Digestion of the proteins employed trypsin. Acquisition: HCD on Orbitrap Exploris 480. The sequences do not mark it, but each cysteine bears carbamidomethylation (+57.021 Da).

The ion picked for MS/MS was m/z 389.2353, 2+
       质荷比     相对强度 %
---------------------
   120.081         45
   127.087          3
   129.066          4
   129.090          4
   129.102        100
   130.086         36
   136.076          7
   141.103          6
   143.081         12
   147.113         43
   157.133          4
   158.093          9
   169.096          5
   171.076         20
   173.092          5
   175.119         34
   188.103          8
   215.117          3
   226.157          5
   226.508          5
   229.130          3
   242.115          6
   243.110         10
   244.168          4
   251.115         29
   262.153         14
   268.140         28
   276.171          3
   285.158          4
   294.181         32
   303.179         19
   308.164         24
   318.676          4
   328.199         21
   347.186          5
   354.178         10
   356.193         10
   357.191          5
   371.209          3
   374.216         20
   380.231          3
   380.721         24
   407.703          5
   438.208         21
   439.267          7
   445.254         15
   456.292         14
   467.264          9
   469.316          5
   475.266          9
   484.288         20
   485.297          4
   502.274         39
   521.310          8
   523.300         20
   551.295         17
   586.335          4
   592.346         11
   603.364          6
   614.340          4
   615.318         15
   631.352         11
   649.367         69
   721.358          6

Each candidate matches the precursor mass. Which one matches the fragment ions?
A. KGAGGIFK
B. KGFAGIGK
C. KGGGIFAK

A = KGAGGIFK. How many b and y ions match? 7 for A, 4 for B and 4 for C.

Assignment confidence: very strong, 99%
Fragment ions: y1-H2O = 129.102 | y7 = 649.367 | imm(F) = 120.081 | y1 = 147.113 | y1-NH3 = 130.086 | y2 = 294.181 | precursor-NH3^2 = 380.721 | b6 = 484.288 | a6 = 456.292 | b7 = 631.352 | y6 = 592.346 | b5-NH3 = 354.178 | internal GAGG = 243.110 | b6-NH3 = 467.264 | y5 = 521.310 | a7 = 603.364 | b2-NH3 = 169.096 | precursor-H2O^2 = 380.231 | y2-H2O = 276.171